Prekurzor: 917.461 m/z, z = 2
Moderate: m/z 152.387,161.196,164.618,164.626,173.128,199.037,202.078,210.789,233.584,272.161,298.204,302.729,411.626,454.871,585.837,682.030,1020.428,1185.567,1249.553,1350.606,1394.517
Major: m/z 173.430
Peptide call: SIAVLTSGGDAQGM[Oxidation]NAAVR
Certainty: low
Measured neutral mass: 1832.907 Da
Ion assignments: {"y13": 1249.55, "y14": 1350.61, "b3": 272.16, "y13-CH4SO": 1185.57, "a2": 173.13}

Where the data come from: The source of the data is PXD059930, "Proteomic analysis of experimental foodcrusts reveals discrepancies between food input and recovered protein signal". For digestion, trypsin was used. Recorded with HCD fragmentation (instrument: Orbitrap Fusion).